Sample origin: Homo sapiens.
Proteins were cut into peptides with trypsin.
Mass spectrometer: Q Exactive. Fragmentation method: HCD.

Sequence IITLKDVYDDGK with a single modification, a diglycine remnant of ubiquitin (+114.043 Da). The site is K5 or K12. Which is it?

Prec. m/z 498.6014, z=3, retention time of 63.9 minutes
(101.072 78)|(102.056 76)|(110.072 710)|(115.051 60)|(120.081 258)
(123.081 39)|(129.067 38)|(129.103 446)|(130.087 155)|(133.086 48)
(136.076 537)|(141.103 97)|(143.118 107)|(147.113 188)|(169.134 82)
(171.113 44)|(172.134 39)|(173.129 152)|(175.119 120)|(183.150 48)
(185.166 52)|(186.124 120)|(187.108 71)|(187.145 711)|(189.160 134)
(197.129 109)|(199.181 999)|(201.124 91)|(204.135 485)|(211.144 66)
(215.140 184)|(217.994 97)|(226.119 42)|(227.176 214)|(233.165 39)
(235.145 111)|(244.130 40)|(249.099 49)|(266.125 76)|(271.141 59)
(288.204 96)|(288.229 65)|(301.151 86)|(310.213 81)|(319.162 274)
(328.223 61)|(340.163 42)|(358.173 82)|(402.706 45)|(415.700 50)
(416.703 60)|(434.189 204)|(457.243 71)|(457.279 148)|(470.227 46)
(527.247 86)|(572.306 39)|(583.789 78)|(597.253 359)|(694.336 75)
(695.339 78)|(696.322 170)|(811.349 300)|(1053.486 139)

Compatible with y2 at 204.135, y5 at 597.253 and y7 at 811.349: K5. Not compatible: K12. The modification is placed on K5, which gives IITLK[GG]DVYDDGK.

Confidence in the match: 0.99
Marked peaks: {"y1-18": 129.103, "y1-17": 130.087, "immonium Y": 136.076, "y1": 147.113, "y2-18": 186.124, "y2-17": 187.108, "int IT-28": 187.145, "int IT-18": 197.129, "a2": 199.181, "y2": 204.135, "int IT": 215.140, "b2": 227.176, "y3-18": 301.151, "b3-18": 310.213, "y3": 319.162, "b3": 328.223, "int K[GG]D": 358.173, "y4": 434.189, "int K[GG]DV": 457.243, "int TLK[GG]": 457.279, "y8^2": 527.247, "int TLK[GG]D": 572.306, "y9^2": 583.789, "y5": 597.253, "y6": 696.322, "y7": 811.349, "y8": 1053.486}